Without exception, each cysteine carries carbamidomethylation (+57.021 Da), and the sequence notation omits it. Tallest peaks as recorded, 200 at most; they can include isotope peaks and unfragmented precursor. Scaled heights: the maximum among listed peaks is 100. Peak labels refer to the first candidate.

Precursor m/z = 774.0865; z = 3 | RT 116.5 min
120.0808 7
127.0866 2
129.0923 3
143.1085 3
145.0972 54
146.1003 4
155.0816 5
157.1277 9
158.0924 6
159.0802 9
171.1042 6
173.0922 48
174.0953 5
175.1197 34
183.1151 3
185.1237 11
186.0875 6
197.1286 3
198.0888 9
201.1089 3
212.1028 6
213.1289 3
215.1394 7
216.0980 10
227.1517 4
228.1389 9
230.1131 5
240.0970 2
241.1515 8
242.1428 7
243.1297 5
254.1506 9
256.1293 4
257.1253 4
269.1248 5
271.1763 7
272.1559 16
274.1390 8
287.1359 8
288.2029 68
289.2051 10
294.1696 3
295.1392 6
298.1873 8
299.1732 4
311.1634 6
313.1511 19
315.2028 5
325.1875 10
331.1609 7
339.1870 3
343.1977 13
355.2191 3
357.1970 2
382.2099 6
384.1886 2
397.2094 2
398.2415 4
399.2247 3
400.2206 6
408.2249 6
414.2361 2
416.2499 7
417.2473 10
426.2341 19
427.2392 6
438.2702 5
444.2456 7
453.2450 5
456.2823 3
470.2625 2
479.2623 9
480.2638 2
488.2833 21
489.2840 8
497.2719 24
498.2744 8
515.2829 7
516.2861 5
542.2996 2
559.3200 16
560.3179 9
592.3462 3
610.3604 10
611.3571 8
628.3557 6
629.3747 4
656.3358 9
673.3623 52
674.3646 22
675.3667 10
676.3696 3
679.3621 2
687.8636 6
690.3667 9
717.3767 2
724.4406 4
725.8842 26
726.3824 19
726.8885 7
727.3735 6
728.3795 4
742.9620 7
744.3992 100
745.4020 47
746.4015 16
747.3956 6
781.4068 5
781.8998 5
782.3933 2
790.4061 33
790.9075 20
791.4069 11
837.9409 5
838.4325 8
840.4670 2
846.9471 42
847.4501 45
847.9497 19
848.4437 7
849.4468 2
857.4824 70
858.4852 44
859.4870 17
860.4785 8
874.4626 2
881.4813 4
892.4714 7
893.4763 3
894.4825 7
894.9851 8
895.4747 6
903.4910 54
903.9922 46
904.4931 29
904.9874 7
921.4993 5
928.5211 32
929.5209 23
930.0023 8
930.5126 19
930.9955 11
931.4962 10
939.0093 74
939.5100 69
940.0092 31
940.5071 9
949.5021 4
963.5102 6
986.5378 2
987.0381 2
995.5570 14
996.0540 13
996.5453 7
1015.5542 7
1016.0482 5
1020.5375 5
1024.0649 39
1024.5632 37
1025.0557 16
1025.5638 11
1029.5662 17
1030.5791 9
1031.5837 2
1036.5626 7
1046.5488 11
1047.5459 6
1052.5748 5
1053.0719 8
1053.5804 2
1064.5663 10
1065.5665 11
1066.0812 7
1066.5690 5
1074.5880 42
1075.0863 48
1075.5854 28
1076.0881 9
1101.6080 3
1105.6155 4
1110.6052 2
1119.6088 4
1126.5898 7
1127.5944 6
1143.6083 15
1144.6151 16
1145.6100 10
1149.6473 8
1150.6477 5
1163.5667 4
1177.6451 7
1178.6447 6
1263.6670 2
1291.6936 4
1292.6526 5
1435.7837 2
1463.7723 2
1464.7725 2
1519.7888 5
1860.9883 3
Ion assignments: 175.1197 y(1) +R, 288.2029 y(2) +I, 417.2473 y(3) +E, 488.2833 y(4) +A, 559.3200 y(5) +A, 673.3623 y(6) +N, 744.3992 y(7) +A, 857.4824 y(8) +I, 928.5211 y(9) +A, 1029.5662 y(10) +T, 1143.6083 y(11) +N, 790.4061 y(15)++, 846.9471 y(16)++ +L, 903.4910 y(17)++ +L, 939.0093 y(18)++ +A, 995.5570 y(19)++ +L, 1024.0649 y(20)++ +G, 1074.5880 y(21)++ +T, 173.0922 b(2) +TA, 274.1390 b(3) +T, 331.1609 b(4) +G, 444.2456 b(5) +L, 515.2829 b(6) +A, 892.4714 b(9) +LLE[+21.9819], 963.5102 b(10) +A, 1064.5663 b(11) +T, 1177.6451 b(12) +I, 1291.6936 b(13) +N, 1463.7723 b(15) +TA, 158.0924 y(1)-NH3, 271.1763 y(2)-NH3, 400.2206 y(3)-NH3, 542.2996 y(5)-NH3, 656.3358 y(6)-NH3, 727.3735 y(7)-NH3, 840.4670 y(8)-NH3, 1126.5898 y(11)-NH3, 781.4068 y(15)-H2O++, 837.9409 y(16)-H2O++, 838.4325 y(16)-NH3++, 894.4825 y(17)-H2O++, 930.0023 y(18)-H2O++, 986.5378 y(19)-H2O++, 1015.5542 y(20)-NH3++, 1066.0812 y(21)-NH3++, 155.0816 b(2)-H2O, 256.1293 b(3)-H2O, 313.1511 b(4)-H2O, 426.2341 b(5)-H2O, 497.2719 b(6)-H2O, 610.3604 b(7)-H2O, 874.4626 b(9)-H2O, 1046.5488 b(11)-H2O, 145.0972 a(2), 416.2499 a(5), 1036.5626 a(11), 1149.6473 a(12), 1435.7837 a(15), 186.0875 int. AN, 197.1286 int. TI-H2O, 198.0888 int. NT-H2O, 212.1028 int. ATG-H2O, 215.1394 int. TI, 216.0980 int. NT, 230.1131 int. ATG, 257.1253 int. ANA, 269.1248 int. NTA-H2O, 287.1359 int. NTA, 299.1732 int. IAN, 343.1977 int. ATGL, 146.1003 a(2) 13C, 174.0953 b(2) 13C, 289.2051 y(2) 13C, 427.2392 b(5)-H2O 13C, 489.2840 y(4) 13C, 498.2744 b(6)-H2O 13C, 516.2861 b(6) 13C, 560.3179 y(5) 13C, 674.3646 y(6) 13C, 675.3667 y(6) 13C2, 676.3696 y(6) 13C3, 728.3795 y(7)-NH3 13C, 745.4020 y(7) 13C, 746.4015 y(7) 13C2, 790.9075 y(15)++ 13C, 791.4069 y(15)++ 13C2, 847.4501 y(16)++ 13C, 847.9497 y(16)++ 13C2, 848.4437 y(16)++ 13C3, 858.4852 y(8) 13C, 859.4870 y(8) 13C2, 893.4763 b(9) 13C, 894.9851 y(17)-H2O++ 13C, 903.9922 y(17)++ 13C, 904.4931 y(17)++ 13C2, 904.9874 y(17)++ 13C3, 929.5209 y(9) 13C, 939.5100 y(18)++ 13C, 940.0092 y(18)++ 13C2, 940.5071 y(18)++ 13C3, 987.0381 y(19)-H2O++ 13C, 996.0540 y(19)++ 13C, 1016.0482 y(20)-NH3++ 13C, 1024.5632 y(20)++ 13C, 1047.5459 b(11)-H2O 13C, 1065.5665 b(11) 13C, 1066.5690 b(11) 13C2, 1075.0863 y(21)++ 13C, 1075.5854 y(21)++ 13C2, 1076.0881 y(21)++ 13C3, 1127.5944 y(11)-NH3 13C, 1144.6151 y(11) 13C, 1145.6100 y(11) 13C2, 1150.6477 a(12) 13C, 1178.6447 b(12) 13C, 1464.7725 b(15) 13C
Interpretation: TATGLALLEATINTAIANAAEIR + a sodium ion in place of a proton (+21.982 Da) (site open)
Assignment confidence: 90%
Protein match: Carboxypeptidase M14B (CB0940_09819, A0A2G5HH90)

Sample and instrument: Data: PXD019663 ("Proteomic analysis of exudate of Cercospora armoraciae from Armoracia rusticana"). The specimen is from Cercospora armoraciae. Exudate collected after 20 days on PDA; cold acetone precipitation, urea/SDS solubilisation, DTT/iodoacetamide, filter-aided trypsin digestion; nano-LC C18 120 min gradient on Q Exactive, data-dependent HCD MS/MS, label-free. Enzyme: trypsin. Source instrument: Orbitrap Fusion Lumos.